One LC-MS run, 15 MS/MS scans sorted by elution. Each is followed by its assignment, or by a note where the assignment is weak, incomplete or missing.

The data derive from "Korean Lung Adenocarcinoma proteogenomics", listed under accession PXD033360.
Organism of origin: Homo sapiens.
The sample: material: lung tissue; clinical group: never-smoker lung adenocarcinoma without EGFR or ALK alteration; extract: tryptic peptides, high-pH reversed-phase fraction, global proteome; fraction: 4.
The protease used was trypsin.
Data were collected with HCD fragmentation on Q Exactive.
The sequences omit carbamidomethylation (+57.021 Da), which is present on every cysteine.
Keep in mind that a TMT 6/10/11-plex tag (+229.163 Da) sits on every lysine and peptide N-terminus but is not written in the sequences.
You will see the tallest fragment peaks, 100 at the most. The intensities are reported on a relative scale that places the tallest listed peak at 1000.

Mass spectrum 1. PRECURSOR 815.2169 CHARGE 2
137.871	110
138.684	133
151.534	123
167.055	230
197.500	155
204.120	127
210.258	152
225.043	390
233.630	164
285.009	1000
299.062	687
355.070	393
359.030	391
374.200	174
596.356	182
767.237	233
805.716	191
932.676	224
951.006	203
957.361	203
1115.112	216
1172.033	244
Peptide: not identified

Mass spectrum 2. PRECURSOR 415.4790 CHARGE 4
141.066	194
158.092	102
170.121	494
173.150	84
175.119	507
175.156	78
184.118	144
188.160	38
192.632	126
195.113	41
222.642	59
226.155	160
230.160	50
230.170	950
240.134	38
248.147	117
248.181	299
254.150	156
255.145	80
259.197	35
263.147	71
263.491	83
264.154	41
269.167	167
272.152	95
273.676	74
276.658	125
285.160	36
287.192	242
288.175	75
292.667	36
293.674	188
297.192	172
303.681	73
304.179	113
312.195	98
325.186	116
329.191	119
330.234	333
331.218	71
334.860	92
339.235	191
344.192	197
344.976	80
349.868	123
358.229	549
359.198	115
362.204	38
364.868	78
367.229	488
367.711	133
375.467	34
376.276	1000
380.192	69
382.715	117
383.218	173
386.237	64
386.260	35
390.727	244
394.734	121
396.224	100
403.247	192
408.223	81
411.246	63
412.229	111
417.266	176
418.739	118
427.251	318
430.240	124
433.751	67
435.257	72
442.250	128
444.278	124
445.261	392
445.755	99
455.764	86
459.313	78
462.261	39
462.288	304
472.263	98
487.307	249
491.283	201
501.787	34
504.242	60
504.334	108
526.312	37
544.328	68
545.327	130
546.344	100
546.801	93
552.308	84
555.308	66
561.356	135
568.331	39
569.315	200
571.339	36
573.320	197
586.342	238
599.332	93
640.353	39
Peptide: unknown

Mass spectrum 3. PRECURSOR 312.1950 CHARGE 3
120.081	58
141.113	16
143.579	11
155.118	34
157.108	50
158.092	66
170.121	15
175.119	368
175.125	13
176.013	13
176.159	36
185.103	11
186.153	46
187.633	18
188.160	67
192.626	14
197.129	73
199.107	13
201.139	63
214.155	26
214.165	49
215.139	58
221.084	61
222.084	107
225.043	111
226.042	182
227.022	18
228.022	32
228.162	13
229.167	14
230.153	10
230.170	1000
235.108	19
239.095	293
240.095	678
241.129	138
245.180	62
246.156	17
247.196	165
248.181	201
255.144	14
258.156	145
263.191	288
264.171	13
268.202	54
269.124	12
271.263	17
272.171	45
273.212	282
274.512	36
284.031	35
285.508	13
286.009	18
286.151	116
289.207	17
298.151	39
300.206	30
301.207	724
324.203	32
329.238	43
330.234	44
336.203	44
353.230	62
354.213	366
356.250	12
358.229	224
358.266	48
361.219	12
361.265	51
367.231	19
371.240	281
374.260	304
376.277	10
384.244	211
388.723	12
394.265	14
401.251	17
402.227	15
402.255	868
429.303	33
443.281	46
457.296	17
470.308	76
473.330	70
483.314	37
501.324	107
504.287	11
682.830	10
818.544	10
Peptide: no confident match

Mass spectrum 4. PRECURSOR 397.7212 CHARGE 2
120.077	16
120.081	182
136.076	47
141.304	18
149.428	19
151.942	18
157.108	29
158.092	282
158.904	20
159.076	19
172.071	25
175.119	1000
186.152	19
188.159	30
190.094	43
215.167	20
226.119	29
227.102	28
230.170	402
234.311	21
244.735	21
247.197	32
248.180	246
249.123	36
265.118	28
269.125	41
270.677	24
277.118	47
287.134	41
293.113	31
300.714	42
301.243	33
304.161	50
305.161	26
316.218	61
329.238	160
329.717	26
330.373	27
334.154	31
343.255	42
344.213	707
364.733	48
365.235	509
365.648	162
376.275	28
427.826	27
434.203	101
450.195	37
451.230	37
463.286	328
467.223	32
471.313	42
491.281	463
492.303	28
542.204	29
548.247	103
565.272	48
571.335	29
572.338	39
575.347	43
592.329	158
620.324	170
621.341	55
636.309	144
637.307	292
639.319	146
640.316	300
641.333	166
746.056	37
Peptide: unidentified

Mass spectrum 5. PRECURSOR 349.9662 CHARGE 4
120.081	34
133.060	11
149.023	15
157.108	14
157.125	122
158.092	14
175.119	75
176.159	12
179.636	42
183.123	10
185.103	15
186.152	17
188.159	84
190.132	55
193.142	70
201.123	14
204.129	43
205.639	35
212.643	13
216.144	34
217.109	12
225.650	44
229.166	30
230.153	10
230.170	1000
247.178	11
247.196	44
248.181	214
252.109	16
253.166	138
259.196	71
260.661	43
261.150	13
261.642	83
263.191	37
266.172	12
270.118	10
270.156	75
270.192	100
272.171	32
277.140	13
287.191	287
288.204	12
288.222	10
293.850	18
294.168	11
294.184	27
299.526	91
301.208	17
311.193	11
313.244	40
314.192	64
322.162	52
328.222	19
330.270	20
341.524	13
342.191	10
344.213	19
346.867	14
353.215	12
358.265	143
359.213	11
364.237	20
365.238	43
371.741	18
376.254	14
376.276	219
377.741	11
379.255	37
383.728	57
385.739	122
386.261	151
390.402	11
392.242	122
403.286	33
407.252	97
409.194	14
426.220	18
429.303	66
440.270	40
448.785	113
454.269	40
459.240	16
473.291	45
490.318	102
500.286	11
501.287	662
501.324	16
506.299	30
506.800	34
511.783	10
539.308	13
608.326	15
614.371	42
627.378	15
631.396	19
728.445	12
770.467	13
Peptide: GVDIRHNK 0.99
Peak assignments:
- cleaved tag, 230.170
- internal-HN, 252.109
- a1, 259.196
- internal-RH-28, 266.172
- internal-IR, 270.192
- b1, 287.191
- internal-RH, 294.168
- y5(3+), 299.526
- y3(2+), 314.192
- a2, 358.265
- y1, 376.276
- y4-17(2+), 383.728
- b5(2+), 385.739
- b2, 386.261
- y4(2+), 392.242
- internal-IRH, 407.252
- y5-17(2+), 440.270
- y5(2+), 448.785
- b6(2+), 454.269
- a3, 473.291
- y2, 490.318
- b3, 501.287
- y6(2+), 506.299
- y6(2+) iso1, 506.800
- b4, 614.371
- y3, 627.378
- b5, 770.467

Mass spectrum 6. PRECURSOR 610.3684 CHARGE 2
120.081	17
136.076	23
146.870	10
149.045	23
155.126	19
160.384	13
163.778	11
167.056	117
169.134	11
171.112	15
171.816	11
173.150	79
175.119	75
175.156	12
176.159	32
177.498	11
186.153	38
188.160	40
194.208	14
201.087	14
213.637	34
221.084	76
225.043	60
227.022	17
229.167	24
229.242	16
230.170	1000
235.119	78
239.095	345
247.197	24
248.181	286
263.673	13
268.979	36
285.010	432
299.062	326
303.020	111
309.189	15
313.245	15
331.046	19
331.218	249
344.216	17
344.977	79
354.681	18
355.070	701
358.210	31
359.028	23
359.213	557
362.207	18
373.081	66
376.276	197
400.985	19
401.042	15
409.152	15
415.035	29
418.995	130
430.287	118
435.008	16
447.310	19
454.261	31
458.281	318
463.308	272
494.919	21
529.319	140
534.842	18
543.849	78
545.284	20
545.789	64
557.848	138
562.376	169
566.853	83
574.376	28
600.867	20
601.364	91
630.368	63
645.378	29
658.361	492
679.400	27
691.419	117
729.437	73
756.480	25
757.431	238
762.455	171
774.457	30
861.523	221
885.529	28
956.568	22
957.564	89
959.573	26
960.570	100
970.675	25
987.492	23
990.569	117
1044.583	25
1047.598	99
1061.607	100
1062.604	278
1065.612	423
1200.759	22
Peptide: EVAEVKS 0.80; alternatively anything else 0.20
Peak assignments:
- cleaved tag, 230.170
- a1, 331.218
- b1, 359.213
- a2, 430.287
- b2, 458.281
- y2, 463.308
- b3, 529.319
- b6(2+), 557.848
- y3, 562.376
- p-18(2+), 601.364
- a4, 630.368
- b4, 658.361
- y4, 691.419
- a5, 729.437
- b5, 757.431
- y5, 762.455
- y6, 861.523

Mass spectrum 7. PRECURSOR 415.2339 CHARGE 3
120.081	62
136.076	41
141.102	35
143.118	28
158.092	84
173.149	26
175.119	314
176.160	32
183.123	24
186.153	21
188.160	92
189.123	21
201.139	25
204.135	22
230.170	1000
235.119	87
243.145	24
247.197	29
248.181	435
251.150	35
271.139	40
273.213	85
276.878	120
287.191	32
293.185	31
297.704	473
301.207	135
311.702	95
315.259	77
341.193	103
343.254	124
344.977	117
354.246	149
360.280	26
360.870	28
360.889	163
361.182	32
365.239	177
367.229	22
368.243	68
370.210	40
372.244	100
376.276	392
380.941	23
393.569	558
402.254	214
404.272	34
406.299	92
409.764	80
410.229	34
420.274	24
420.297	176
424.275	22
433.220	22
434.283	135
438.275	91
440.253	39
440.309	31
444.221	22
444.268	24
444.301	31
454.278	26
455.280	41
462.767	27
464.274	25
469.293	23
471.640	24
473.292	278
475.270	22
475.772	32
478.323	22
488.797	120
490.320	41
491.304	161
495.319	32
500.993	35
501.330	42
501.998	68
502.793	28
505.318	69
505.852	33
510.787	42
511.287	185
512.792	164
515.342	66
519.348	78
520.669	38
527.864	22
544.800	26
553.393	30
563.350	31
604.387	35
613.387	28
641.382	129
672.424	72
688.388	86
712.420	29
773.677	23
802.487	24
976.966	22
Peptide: not identified

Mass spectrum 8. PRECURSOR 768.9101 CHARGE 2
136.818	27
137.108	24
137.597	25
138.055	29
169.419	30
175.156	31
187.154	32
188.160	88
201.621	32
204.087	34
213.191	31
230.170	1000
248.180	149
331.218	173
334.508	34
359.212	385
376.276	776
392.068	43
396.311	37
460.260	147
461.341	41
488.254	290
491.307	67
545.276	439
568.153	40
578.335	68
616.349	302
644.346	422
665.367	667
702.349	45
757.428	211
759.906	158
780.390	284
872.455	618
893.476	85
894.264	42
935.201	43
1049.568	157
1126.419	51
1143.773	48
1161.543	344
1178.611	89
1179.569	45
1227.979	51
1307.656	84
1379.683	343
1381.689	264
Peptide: EEGVIDSSDK 0.99
Peak assignments:
- cleaved tag, 230.170
- a1, 331.218
- b1, 359.212
- y1, 376.276
- a2, 460.260
- b2, 488.254
- y2, 491.307
- b3, 545.276
- y3, 578.335
- a4, 616.349
- b4, 644.346
- y4, 665.367
- b5, 757.428
- p-18(2+), 759.906
- y5, 780.390
- b6, 872.455
- y6, 893.476
- y8, 1049.568
- b9, 1161.543
- y9, 1178.611

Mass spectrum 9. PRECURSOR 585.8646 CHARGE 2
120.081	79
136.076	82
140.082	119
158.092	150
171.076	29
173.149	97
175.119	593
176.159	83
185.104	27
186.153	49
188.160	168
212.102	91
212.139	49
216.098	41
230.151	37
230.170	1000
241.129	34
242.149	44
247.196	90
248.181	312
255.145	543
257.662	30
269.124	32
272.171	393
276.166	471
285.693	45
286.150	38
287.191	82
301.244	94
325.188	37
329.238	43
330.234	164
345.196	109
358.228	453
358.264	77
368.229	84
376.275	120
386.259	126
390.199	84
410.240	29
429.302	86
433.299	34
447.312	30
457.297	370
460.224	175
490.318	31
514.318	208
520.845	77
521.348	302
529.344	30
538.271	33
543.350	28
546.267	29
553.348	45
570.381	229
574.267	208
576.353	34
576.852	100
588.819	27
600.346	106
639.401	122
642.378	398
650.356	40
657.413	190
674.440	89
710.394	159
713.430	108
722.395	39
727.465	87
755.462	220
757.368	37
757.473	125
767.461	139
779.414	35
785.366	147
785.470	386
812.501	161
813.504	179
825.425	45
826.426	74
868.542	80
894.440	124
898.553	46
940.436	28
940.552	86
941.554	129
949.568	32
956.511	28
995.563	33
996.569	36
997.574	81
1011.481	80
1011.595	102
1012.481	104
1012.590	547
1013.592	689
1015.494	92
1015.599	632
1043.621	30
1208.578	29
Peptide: QVISQLPR as its M+1 isotope 0.90
Peak assignments:
- y1-17, 158.092
- y1, 175.119
- cleaved tag, 230.170
- y2-17, 255.145
- y2, 272.171
- a1, 330.234
- b1, 358.228
- y3-17, 368.229
- a2, 429.302
- b2, 457.297
- b3, 570.381
- p-18(2+), 576.353
- p-17(2+), 576.852
- y5, 600.346
- b4-18, 639.401
- b4, 657.413
- y6, 713.430
- a5, 757.473
- b5-18, 767.461
- b5, 785.470
- y7, 812.501
- y7 iso1, 813.504
- b6, 898.553

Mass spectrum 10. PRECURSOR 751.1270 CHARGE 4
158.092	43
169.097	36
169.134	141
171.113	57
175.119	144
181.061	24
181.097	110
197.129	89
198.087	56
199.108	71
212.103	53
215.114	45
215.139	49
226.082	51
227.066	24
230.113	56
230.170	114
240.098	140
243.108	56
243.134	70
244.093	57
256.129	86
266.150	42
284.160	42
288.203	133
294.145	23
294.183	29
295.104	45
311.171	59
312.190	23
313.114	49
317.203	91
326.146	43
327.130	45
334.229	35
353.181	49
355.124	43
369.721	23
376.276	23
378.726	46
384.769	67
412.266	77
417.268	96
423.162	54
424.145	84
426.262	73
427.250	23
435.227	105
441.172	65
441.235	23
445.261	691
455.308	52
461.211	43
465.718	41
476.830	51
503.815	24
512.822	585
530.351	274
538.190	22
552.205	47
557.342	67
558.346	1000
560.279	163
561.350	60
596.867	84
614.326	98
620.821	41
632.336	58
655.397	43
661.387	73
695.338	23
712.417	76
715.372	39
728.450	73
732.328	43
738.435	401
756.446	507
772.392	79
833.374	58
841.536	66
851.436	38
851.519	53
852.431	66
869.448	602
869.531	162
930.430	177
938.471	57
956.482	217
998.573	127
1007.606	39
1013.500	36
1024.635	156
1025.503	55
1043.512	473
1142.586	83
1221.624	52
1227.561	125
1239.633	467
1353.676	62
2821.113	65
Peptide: SQLPTLEQDGGTQNPVSSPGM[+15.9949]SQELR 0.90
Peak assignments:
- y1-17, 158.092
- y1, 175.119
- cleaved tag, 230.170
- internal-PVS-18, 266.150
- internal-PVS, 284.160
- y2, 288.203
- internal-LPT-18, 294.183
- internal-NPV, 311.171
- internal-LPT, 312.190
- b1, 317.203
- a2, 417.268
- b2-18, 427.250
- internal-PTLE, 441.235
- b2, 445.261
- a3, 530.351
- b3, 558.346
- y5-18, 614.326
- y5, 632.336
- b4, 655.397
- y6-64, 715.372
- a5, 728.450
- b5-18, 738.435
- b5, 756.446
- y7-64, 772.392
- a6, 841.536
- b6-18, 851.519
- y8-64, 869.448
- b6, 869.531
- y9-64, 956.482
- b7, 998.573
- y10-64, 1043.512
- y11-64, 1142.586
- y12-64, 1239.633
- y13-64, 1353.676

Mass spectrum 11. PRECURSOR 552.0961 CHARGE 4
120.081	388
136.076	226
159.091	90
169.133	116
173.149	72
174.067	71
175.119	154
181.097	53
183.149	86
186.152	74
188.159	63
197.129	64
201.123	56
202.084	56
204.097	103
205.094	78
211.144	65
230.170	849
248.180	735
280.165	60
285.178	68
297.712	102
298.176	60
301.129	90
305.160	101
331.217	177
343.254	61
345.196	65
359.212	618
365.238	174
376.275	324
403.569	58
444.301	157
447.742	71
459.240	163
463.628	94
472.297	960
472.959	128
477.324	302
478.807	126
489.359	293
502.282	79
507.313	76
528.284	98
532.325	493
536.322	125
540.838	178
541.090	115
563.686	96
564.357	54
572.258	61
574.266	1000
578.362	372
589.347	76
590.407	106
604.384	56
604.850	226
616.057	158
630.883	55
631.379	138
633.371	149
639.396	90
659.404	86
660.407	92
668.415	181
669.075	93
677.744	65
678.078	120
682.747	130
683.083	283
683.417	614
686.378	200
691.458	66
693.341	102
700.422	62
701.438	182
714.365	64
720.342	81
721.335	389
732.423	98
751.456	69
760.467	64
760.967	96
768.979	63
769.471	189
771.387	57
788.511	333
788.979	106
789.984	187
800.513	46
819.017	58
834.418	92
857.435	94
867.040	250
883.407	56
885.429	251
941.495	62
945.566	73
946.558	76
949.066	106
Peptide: none found
A peptide near this m/z would explain some peaks: DNDFIYHDRVPDLK, 4+, precursor 552.05. Ions: y1 376.275, b2 459.240, y2 489.359, b3 574.266, y3 604.384, y4 701.438, b4 721.335, y5 800.513, b5 834.418

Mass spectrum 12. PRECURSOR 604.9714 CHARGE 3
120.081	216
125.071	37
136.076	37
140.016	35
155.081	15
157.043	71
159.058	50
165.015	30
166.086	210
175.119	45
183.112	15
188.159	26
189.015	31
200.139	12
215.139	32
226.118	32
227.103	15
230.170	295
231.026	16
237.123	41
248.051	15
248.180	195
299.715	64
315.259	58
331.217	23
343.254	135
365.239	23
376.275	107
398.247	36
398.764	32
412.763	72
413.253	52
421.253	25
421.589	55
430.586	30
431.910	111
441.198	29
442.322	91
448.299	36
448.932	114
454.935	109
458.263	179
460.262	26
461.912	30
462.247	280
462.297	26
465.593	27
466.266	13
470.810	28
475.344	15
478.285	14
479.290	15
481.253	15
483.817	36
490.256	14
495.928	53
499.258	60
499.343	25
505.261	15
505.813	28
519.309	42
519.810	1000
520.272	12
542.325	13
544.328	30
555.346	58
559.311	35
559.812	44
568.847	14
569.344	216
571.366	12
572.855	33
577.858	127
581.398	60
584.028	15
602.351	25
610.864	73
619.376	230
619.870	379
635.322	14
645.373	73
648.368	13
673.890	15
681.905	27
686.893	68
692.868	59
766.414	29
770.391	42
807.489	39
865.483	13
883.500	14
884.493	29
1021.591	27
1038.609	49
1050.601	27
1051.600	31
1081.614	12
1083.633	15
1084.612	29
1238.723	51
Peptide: unidentified

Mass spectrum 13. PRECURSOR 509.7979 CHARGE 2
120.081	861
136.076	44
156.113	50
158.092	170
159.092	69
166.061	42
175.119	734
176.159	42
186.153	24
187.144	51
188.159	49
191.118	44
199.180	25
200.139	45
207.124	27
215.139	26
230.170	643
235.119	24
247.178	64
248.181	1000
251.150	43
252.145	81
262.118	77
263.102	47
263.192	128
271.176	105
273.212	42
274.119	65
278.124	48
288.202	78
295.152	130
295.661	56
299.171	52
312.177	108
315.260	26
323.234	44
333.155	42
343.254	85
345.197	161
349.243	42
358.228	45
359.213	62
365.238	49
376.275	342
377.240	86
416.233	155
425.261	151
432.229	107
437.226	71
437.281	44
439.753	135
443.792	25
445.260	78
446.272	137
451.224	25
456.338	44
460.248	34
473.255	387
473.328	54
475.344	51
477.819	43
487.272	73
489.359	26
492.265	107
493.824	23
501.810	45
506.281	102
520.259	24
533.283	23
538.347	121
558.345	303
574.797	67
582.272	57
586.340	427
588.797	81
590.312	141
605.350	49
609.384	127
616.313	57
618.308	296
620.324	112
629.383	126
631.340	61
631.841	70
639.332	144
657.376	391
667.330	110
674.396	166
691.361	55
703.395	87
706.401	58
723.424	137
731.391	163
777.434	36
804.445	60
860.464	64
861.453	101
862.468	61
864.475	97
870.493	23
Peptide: no confident match

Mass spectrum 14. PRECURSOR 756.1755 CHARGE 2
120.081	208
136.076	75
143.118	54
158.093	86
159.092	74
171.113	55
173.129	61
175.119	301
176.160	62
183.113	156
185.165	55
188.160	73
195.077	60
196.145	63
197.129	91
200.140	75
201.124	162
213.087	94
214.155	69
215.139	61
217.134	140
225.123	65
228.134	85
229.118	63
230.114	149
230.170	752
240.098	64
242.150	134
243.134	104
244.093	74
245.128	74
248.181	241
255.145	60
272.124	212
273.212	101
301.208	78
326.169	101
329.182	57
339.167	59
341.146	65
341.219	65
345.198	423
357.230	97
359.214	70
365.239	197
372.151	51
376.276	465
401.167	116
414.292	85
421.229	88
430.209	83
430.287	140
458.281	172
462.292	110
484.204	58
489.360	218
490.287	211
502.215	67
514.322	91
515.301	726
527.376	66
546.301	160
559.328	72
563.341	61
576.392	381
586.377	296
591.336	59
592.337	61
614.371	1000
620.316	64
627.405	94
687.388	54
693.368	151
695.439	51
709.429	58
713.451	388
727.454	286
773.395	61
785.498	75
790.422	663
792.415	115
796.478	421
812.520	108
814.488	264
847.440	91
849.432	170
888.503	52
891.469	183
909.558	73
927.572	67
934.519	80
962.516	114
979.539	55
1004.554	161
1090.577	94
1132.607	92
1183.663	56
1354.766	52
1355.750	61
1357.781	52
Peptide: none found

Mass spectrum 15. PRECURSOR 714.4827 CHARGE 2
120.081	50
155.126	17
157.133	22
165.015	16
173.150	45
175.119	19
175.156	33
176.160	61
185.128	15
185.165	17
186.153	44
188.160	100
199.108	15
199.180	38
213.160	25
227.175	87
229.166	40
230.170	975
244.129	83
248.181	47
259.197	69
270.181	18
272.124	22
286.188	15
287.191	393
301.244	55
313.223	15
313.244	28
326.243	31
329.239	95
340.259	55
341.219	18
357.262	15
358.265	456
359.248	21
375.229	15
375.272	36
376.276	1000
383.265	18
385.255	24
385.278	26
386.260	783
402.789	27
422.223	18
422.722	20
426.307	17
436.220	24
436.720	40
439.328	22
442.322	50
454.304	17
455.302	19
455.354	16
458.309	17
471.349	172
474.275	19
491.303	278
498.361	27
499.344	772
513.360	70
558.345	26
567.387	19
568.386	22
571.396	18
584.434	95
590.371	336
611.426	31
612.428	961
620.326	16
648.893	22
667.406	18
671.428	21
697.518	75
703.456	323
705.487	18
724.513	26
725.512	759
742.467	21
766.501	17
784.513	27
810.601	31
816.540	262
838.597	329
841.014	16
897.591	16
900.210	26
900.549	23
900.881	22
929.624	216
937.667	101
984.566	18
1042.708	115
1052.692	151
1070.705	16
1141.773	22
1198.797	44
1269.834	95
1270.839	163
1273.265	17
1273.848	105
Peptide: GVILLIVDK 0.99
Peak assignments:
- internal-VI-28, 185.165
- internal-IL-28, 199.180
- internal-VI, 213.160
- internal-IL, 227.175
- cleaved tag, 230.170
- a1, 259.197
- b1, 287.191
- internal-VIL, 326.243
- internal-ILL, 340.259
- a2, 358.265
- y1-17, 359.248
- y1, 376.276
- b2, 386.260
- internal-VILL, 439.328
- a3, 471.349
- y2-17, 474.275
- y2, 491.303
- b3, 499.344
- y8(2+), 571.396
- a4, 584.434
- y3, 590.371
- b4, 612.428
- a5, 697.518
- y4, 703.456
- b5, 725.512
- a6, 810.601
- y5, 816.540
- b6, 838.597
- y6, 929.624
- b7, 937.667
- y7, 1042.708
- b8, 1052.692
- y8, 1141.773